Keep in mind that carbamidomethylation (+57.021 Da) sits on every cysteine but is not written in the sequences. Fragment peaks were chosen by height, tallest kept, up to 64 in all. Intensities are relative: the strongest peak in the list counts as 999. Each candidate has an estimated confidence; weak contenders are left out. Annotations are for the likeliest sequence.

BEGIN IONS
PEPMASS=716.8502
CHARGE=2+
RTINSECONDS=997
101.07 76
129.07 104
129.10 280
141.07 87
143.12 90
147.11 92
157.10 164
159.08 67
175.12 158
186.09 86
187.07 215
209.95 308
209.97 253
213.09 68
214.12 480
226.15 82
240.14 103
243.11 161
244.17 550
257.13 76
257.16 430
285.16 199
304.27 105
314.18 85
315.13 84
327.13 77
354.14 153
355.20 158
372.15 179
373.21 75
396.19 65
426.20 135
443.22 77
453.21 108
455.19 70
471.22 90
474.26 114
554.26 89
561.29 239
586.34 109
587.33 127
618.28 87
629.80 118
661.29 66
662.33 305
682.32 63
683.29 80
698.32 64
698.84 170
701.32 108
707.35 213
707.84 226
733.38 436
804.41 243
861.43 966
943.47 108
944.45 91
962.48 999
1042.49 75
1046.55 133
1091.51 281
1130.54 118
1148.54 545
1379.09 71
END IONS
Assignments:
mz,ion
147.11,y1 +K
244.17,y2 +P
373.21,y3 +E
474.26,y4 +T
561.29,y5 +S
662.33,y6 +T
733.38,y7 +A
804.41,y8 +A
861.43,y9 +G
962.48,y10 +T
1091.51,y11 +E
1148.54,y12 +G
157.10,b2 +VG
214.12,b3 +G
285.16,b4 +A
471.22,b6 +GE
226.15,y2-H2O
355.20,y3-H2O
1130.54,y12-H2O
629.80,y14-H2O++
453.21,b6-H2O
554.26,b7-H2O
682.32,b9-H2O
1042.49,b13-H2O
129.10,a2
257.16,a4
707.84,p-H2O++
101.07,internal GA-CO
129.07,internal GA
141.07,internal TG-H2O
159.08,internal TG
186.09,internal GGA
187.07,internal GE
243.11,internal GGAG
315.13,internal GAGE
Best candidate: VGGAGETGAATSTEPK (prob. 99%)
Calculated monoisotopic mass: 1431.6842 Da
Backbone bonds with an ion: 14 of 15
Precursor neutral mass: 1431.686 Da

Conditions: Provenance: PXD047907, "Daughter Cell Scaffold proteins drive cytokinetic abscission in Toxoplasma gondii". Sample species: Toxoplasma gondii GT1. Experimental condition: material: tachyzoites. Enzyme used for proteolysis: trypsin. Instrument | Q Exactive.